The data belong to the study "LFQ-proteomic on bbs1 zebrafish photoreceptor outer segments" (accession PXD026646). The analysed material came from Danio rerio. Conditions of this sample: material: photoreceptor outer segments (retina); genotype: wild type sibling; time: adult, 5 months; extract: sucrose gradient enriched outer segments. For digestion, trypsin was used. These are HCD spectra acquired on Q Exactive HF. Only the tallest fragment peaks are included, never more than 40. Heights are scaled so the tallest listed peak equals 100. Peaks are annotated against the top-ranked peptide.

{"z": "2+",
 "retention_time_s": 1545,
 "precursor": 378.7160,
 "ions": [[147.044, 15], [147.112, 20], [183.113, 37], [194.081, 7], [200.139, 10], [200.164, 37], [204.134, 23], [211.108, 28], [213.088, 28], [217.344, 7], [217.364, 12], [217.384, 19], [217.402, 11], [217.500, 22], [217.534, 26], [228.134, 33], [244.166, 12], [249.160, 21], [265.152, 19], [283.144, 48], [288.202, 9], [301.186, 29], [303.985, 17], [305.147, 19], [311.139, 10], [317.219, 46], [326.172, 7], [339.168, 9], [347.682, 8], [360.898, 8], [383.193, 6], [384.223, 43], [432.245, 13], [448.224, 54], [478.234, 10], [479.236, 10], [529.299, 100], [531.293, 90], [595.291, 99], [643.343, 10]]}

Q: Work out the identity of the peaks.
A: 147.112 [y1 +K], 204.134 [y2 +G], 317.219 [y3 +I], 432.245 [y4 +D], 529.299 [y5 +P], 265.152 [y5^2], 643.343 [y6 +N], 228.134 [b2 +LN], 211.108 [b2-NH3], 200.139 [a2], 326.172 [internal PDI], 383.193 [internal PDIG]

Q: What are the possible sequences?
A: LNPDIGK 0.99

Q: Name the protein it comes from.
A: L-lactate dehydrogenase B-B chain (ldhbb, Q6DGK2), residues 215 to 221.

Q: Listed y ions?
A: y1, y2, y3, y4, y5 and y6.